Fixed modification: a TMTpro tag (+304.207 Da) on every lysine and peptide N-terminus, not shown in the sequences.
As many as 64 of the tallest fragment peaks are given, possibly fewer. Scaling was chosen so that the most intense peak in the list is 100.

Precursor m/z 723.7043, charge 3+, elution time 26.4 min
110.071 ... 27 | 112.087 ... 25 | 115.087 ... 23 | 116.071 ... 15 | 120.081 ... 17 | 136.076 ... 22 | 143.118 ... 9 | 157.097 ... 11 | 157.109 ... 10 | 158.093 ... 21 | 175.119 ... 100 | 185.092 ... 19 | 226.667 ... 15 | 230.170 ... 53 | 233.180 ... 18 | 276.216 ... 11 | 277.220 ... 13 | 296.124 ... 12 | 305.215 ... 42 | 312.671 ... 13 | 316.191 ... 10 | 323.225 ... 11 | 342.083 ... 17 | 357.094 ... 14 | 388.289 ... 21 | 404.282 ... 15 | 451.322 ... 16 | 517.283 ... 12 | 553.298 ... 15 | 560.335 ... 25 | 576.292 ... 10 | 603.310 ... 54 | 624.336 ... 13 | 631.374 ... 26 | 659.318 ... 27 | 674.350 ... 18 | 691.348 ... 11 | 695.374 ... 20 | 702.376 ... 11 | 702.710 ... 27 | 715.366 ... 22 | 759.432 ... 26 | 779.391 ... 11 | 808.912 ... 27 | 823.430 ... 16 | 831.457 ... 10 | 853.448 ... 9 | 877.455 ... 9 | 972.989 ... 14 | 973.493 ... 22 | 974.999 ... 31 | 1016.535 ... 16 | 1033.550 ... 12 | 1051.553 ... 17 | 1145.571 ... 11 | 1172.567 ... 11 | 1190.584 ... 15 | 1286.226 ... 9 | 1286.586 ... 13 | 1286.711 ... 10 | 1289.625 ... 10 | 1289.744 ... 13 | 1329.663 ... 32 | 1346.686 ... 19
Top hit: M[+15.9949]TAAQPSETTVGNMVRR - fairly high
PTMs: oxidation on M1; Molecular formula: C82[13C]7H154N26[15N]2O30S2; Theoretical neutral mass: 2168.1003 Da; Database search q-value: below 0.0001; Source protein: Translation initiation factor eIF2B subunit beta (EIF2B2, P49770); Residues: 68-84; Protein's organism: Homo sapiens; Order taken from the database: M1-T2, P6-E8, V11-R16
Ion assignments:
| m/z | ion |
|---|---|
| 175.119 | y(1) +R |
| 831.457 | y(7) |
| 1033.550 | y(9) +TT |
| 517.283 | y(9)^2+ |
| 1346.686 | y(12) +PSE |
| 808.912 | y(15)^2+ +AAQ |
| 553.298 | b(2) +M[+15.9949]T |
| 624.336 | b(3) +A |
| 695.374 | b(4) +A |
| 823.430 | b(5) +Q |
| 157.109 | y(1)-H2O |
| 158.093 | y(1)-NH3 |
| 715.366 | y(6)-NH3 |
| 1016.535 | y(9)-NH3 |
| 1145.571 | y(10)-NH3 |
| 1329.663 | y(12)-NH3 |
| 560.335 | b(3)-CH4SO |
| 631.374 | b(4)-CH4SO |
| 759.432 | b(5)-CH4SO |
| 702.376 | p-CH4SO^3+ |
| 112.087 | Imm-R-NH3 |
| 305.215 | cleaved tag |

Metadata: Taxon: Homo sapiens. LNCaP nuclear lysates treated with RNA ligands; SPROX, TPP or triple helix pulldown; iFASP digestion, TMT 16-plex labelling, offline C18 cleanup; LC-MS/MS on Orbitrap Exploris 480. Proteolysis: trypsin. Instrument used: Orbitrap Exploris 480. Fragmentation used: HCD.